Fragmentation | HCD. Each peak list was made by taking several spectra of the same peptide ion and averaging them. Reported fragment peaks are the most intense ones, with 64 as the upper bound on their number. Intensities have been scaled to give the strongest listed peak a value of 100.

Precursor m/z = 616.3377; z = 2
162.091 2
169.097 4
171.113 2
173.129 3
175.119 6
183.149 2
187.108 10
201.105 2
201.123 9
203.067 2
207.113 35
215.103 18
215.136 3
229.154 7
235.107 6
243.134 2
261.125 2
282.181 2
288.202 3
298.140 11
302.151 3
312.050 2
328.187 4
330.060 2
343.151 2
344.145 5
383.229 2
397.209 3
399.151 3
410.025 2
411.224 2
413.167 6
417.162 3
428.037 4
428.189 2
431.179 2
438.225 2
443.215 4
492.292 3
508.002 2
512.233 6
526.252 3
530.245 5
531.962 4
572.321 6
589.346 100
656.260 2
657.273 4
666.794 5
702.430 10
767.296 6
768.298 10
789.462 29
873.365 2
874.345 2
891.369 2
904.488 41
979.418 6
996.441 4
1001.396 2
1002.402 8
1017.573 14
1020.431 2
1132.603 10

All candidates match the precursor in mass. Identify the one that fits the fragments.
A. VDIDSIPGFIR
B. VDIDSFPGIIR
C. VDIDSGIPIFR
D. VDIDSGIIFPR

A, sequence VDIDSIPGFIR. A count of matched b and y ions gives 13 for A, 11 for B, 10 for C and 10 for D.

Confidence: 99%
Assignments:
* 173.129 = int. SI-28
* 175.119 = y1
* 187.108 = a2
* 201.123 = int. SI
* 203.067 = int. DS
* 215.103 = b2
* 288.202 = y2
* 302.151 = int. PGF
* 328.187 = b3
* 344.145 = int. DID
* 431.179 = int. DIDS
* 443.215 = b4
* 492.292 = y4
* 512.233 = b5-18
* 530.245 = b5
* 572.321 = y5-17
* 589.346 = y5
* 702.430 = y6
* 789.462 = y7
* 904.488 = y8
* 1017.573 = y9
* 1132.603 = y10